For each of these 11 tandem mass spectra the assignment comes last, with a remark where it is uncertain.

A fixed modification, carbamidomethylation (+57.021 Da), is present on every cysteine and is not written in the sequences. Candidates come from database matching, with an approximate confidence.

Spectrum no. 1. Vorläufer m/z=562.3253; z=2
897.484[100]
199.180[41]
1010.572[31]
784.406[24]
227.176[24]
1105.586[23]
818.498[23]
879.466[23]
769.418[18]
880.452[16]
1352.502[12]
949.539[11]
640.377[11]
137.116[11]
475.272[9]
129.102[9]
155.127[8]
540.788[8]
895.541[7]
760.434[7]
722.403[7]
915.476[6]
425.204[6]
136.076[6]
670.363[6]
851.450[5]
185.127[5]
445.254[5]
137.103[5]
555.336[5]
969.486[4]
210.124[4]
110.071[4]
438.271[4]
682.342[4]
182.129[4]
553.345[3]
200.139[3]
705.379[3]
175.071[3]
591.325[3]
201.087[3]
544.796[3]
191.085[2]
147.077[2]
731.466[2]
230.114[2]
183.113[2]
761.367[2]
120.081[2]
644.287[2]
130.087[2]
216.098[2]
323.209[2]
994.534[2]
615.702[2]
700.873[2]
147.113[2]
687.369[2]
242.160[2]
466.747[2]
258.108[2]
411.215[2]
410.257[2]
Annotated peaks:
* 155.127 = y1
* 242.160 = y2
* 553.345 = y5
* 640.377 = y6
* 897.484 = y8
* 1010.572 = y9
* 227.176 = b2
* 769.418 = b7
* 137.116 = y1-H2O
* 879.466 = y8-H2O
* 880.452 = y8-NH3
* 199.180 = a2
* 230.114 = int(QE-CO)
* 258.108 = int(QE)
Peptide: LIQESPTLSK(+8.01)
P(correct): 0.99
Next best: none
Monoisotopic mass: 1122.6376 Da
Share of listed intensity explained: 52%

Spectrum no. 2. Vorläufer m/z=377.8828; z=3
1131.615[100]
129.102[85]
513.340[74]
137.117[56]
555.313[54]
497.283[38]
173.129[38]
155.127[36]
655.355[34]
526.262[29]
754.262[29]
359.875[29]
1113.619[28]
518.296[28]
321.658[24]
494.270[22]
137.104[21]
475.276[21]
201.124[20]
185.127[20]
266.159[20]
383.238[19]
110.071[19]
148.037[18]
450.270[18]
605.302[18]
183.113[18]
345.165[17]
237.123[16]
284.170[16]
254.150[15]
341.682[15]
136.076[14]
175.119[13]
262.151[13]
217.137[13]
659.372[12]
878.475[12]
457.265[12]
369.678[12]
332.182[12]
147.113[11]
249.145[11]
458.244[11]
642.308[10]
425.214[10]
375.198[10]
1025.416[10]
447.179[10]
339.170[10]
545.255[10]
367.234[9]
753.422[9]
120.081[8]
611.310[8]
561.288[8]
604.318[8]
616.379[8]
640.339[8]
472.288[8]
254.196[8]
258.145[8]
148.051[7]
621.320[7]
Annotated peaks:
* 155.127 = y1
* 284.170 = y2
* 383.238 = y3
* 640.339 = y5
* 753.422 = y6
* 137.117 = y1-H2O
* 266.159 = y2-H2O
* 494.270 = y4-NH3
* 475.276 = b4-NH3
* 604.318 = b5-NH3
Peptide: QNK(+8.01)LEQVEK(+8.01)
P(correct): 0.90
Next best: none
Monoisotopic mass: 1130.6266 Da
Share of listed intensity explained: 16%

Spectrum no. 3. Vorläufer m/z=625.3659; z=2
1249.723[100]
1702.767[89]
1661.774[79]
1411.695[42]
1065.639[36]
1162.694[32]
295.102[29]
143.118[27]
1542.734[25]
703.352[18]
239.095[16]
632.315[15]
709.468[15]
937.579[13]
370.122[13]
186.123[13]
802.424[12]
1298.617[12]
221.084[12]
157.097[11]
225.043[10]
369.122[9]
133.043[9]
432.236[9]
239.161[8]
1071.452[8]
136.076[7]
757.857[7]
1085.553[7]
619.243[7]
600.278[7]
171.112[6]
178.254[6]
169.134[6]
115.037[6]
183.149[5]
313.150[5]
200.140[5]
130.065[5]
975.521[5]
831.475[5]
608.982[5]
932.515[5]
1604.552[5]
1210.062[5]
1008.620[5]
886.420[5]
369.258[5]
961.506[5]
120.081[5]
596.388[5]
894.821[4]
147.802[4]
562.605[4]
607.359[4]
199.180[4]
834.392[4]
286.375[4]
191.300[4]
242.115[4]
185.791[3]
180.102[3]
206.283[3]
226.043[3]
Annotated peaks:
* 369.258 = y3
* 596.388 = y5
* 709.468 = y6
* 937.579 = y8
* 1008.620 = y9
* 1065.639 = y10
* 1162.694 = y11
* 242.115 = b3
* 313.150 = b4
* 157.097 = a2
* 1249.723 = precursor
Peptide: SPGADLLQVLTK(+8.01)
P(correct): 0.99
Next best: none
Monoisotopic mass: 1248.7169 Da
Share of listed intensity explained: 27%

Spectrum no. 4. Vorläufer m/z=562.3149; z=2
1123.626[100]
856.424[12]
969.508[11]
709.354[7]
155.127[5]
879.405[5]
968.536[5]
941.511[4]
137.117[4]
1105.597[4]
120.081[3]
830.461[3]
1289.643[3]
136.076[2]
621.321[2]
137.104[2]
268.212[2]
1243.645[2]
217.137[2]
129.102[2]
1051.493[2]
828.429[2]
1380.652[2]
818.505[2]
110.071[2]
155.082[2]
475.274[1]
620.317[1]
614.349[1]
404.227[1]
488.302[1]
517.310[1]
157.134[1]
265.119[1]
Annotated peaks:
* 155.127 = y1
* 268.212 = y2
* 709.354 = b6
* 856.424 = b7
* 969.508 = b8
* 137.117 = y1-H2O
* 828.429 = a7
* 941.511 = a8
* 1123.626 = precursor
* 120.081 = F immonium
Peptide: AR(+10.01)VEENFLK(+8.01)
P(correct): 0.50
Next best: anything else - 0.50

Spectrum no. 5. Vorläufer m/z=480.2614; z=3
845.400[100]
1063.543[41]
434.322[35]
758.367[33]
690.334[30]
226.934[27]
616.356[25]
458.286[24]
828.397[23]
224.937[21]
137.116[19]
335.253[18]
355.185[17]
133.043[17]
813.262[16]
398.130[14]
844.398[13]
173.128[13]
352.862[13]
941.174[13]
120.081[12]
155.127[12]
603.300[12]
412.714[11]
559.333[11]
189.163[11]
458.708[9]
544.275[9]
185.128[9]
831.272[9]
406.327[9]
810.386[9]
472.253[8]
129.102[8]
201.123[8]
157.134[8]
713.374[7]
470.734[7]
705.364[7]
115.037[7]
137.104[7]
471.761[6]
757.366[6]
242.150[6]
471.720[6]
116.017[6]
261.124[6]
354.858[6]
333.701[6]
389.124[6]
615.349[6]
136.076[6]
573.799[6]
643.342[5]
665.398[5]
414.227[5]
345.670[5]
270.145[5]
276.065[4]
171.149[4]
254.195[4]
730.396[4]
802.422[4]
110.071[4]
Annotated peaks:
* 155.127 = y1
* 254.195 = y2
* 458.286 = y4
* 559.333 = y5
* 616.356 = y6
* 730.396 = y7
* 335.253 = b3
* 434.322 = b4
* 137.116 = y1-H2O
* 713.374 = y7-NH3
* 828.397 = y8-NH3
* 406.327 = a4
* 120.081 = F immonium
* 133.043 = C(cam) immonium
Peptide: K(+8.01)VVVCDNGTGFVK(+8.01)
P(correct): 0.99
Next best: none
Monoisotopic mass: 1437.7621 Da
Share of listed intensity explained: 27%

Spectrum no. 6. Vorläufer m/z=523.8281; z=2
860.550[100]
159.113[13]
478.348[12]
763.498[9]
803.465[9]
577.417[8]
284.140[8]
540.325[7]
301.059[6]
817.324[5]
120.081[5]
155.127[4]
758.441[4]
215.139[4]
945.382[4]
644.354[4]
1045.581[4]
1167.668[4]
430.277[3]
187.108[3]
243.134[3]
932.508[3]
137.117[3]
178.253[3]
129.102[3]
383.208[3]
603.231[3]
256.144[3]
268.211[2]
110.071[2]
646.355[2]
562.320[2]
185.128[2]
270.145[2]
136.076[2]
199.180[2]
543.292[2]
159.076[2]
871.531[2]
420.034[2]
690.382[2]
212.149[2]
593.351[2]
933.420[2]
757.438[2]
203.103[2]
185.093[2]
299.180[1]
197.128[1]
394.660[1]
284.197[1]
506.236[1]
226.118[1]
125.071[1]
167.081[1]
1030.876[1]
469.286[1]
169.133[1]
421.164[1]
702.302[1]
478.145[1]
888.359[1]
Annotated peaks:
* 155.127 = y1
* 268.211 = y2
* 478.348 = y4
* 577.417 = y5
* 763.498 = y6
* 860.550 = y7
* 187.108 = b2
* 137.117 = y1-H2O
* 159.113 = a2
* 169.133 = int(VP-CO)
* 197.128 = int(VP)
* 256.144 = int(PW-CO)
* 284.140 = int(PW)
* 383.208 = int(VPW)
Peptide: SVPWVPILK(+8.01)
P(correct): 0.99
Next best: none
Monoisotopic mass: 1045.6416 Da
Share of listed intensity explained: 58%

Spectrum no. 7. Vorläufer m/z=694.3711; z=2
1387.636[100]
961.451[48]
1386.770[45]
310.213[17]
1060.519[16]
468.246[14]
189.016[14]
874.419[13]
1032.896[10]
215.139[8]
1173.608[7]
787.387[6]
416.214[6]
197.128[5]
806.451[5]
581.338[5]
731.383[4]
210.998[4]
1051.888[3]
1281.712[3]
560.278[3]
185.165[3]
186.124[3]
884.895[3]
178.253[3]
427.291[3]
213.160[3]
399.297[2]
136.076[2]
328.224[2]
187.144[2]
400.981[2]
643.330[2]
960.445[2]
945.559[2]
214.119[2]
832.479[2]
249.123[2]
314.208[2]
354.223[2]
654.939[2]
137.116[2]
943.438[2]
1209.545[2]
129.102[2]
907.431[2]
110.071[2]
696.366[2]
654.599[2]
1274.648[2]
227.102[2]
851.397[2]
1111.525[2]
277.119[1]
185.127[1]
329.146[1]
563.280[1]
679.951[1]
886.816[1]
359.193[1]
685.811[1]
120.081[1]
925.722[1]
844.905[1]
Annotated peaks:
* 354.223 = y4
* 643.330 = y7
* 787.387 = y9
* 874.419 = y10
* 961.451 = y11
* 1060.519 = y12
* 1173.608 = y13
* 1274.648 = y14
* 215.139 = b2
* 328.224 = b3
* 427.291 = b4
* 137.116 = y1-H2O
* 943.438 = y11-H2O
* 197.128 = b2-H2O
* 310.213 = b3-H2O
* 187.144 = a2
* 399.297 = a4
* 314.208 = int(TLV)
Peptide: ITLVSSGSGTMGAAK(+8.01)
P(correct): 0.99
Next best: none
Monoisotopic mass: 1386.7268 Da
Share of listed intensity explained: 34%

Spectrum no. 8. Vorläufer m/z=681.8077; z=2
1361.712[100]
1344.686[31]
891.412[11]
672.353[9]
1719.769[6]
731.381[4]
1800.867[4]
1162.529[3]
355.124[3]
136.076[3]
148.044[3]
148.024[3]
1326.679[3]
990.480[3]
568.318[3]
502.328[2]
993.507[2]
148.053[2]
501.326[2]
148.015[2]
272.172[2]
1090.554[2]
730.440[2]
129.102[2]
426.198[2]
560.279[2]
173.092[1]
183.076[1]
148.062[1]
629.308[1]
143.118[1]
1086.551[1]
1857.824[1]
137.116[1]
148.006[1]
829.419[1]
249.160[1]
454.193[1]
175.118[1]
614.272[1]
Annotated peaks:
* 568.318 = y5
* 731.381 = y6
* 891.412 = y7
* 990.480 = y8
* 1162.529 = y10
* 137.116 = y1-H2O
* 183.076 = b2-H2O
* 355.124 = b4-H2O
* 454.193 = b5-H2O
* 173.092 = a2
* 136.076 = Y immonium
Peptide: EAGDVCYADVQK(+8.01)
P(correct): 0.90
Next best: none
Monoisotopic mass: 1361.6013 Da
Share of listed intensity explained: 15%

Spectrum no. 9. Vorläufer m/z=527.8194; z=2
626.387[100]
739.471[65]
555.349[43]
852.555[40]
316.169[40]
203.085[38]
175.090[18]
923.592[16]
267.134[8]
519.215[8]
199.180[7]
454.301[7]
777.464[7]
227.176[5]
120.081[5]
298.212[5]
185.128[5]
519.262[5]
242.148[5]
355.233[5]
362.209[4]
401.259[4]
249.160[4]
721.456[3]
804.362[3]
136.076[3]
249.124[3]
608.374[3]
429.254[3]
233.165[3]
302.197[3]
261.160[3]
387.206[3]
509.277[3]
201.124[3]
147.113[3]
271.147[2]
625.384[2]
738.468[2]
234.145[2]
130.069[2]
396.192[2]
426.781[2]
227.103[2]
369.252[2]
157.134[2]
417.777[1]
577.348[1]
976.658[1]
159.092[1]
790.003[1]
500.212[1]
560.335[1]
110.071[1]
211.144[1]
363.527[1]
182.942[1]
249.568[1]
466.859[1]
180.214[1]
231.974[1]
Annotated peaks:
* 185.128 = y1
* 242.148 = y2
* 355.233 = y3
* 454.301 = y4
* 555.349 = y5
* 626.387 = y6
* 739.471 = y7
* 852.555 = y8
* 426.781 = y8 2+
* 923.592 = y9
* 203.085 = b2
* 316.169 = b3
* 429.254 = b4
* 608.374 = y6-H2O
* 721.456 = y7-H2O
* 417.777 = y8-H2O 2+
* 175.090 = a2
* 401.259 = a4
* 199.180 = int(LL-CO)
* 201.124 = int(TV)
* 227.176 = int(LL)
* 298.212 = int(ALL)
* 369.252 = int(ALLA)
Peptide: MALLATVLGR(+10.01)
P(correct): 0.99
Next best: none
Monoisotopic mass: 1053.6244 Da
Share of listed intensity explained: 81%

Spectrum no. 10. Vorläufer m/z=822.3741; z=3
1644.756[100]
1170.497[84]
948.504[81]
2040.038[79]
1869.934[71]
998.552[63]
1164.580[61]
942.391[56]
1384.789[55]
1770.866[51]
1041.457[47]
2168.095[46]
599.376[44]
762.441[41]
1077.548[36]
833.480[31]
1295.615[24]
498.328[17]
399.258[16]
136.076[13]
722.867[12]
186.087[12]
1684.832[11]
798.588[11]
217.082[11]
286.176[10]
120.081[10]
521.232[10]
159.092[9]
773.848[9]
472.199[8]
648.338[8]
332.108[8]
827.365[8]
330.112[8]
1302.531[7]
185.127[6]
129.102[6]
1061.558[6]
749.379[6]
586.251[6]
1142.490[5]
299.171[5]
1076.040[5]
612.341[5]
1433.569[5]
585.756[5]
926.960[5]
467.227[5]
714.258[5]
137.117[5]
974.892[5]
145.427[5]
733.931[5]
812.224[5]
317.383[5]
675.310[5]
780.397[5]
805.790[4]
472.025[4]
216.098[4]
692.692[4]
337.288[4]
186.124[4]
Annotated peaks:
* 185.127 = y1
* 286.176 = y2
* 399.258 = y3
* 498.328 = y4
* 599.376 = y5
* 762.441 = y6
* 833.480 = y7
* 948.504 = y8
* 1077.548 = y9
* 1164.580 = y10
* 1295.615 = y11
* 827.365 = b6
* 942.391 = b7
* 1041.457 = b8
* 521.232 = b8 2+
* 1170.497 = b9
* 585.756 = b9 2+
* 217.082 = int(SE)
* 332.108 = int(SED)
* 136.076 = Y immonium
Peptide: IR(+10.01)CEEEDVEMSEDAYTVLTR(+10.01)
P(correct): 0.99
Next best: none
Monoisotopic mass: 2464.1001 Da
Share of listed intensity explained: 47%

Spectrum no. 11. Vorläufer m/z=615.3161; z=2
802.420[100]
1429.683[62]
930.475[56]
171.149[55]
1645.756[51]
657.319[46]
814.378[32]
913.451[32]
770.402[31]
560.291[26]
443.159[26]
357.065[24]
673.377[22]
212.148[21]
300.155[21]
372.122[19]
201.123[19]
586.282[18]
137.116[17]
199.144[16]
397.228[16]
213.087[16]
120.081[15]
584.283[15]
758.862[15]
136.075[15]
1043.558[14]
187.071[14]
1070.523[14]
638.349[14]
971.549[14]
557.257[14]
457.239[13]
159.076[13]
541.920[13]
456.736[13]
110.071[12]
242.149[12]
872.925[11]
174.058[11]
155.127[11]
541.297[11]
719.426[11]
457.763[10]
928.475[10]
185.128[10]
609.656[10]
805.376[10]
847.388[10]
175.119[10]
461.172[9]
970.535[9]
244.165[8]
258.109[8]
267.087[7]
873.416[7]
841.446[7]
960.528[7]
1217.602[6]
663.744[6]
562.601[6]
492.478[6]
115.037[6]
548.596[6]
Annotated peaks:
* 155.127 = y1
* 397.228 = y3
* 560.291 = y4
* 673.377 = y5
* 802.420 = y6
* 930.475 = y7
* 1043.558 = y8
* 187.071 = b2
* 300.155 = b3
* 557.257 = b5
* 137.116 = y1-H2O
* 913.451 = y7-NH3
* 456.736 = y7-H2O 2+
* 159.076 = a2
* 136.075 = Y immonium
* 457.239 = y7-H2O 2+ isotope
Peptide: DALQEIYNQK(+8.01)
P(correct): 0.99
Next best: none
Monoisotopic mass: 1228.6179 Da
Share of listed intensity explained: 34%

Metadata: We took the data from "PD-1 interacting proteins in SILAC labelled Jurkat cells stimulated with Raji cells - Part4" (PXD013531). organism=Homo sapiens. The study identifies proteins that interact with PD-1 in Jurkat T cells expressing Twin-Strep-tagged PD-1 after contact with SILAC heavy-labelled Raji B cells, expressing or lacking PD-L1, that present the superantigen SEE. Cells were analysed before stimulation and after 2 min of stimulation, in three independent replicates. Proteolysis: trypsin. The spectra were recorded on Orbitrap Fusion Lumos. Multiply charged fragments may be listed at their singly charged m/z, since the data were charge-deconvoluted.